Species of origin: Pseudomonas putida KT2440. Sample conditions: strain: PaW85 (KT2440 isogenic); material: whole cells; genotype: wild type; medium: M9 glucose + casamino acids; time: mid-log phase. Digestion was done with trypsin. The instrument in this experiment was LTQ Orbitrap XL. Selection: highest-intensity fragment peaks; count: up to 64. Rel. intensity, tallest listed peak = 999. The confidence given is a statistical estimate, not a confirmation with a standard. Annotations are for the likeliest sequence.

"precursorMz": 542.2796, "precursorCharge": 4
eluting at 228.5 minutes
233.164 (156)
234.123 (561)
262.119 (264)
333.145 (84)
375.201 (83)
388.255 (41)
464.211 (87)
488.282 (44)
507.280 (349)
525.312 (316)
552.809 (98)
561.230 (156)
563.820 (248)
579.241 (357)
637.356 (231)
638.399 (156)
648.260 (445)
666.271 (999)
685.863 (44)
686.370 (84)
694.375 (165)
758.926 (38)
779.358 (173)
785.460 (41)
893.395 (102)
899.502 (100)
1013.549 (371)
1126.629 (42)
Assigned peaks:
388.255: y3
525.312: y4
638.399: y5
785.460: y6
899.502: y7
1013.549: y8
507.280: y8 2+
1126.629: y9
563.820: y9 2+
637.356: y10 2+
694.375: y11 2+
464.211: b4
579.241: b5
666.271: b6
779.358: b7
893.395: b8
685.863: y11-NH3 2+
561.230: b5-H2O
648.260: b6-H2O
234.123: internal NF-CO
262.119: internal NF
375.201: internal INF
488.282: internal INFI
ID: KGDYDSINFINNFLHQIK (75%) or KGDYDSLNFINNFLHQIK (25%)
Leucine and isoleucine cannot be told apart here.
Precursor neutral mass: 2165.089 Da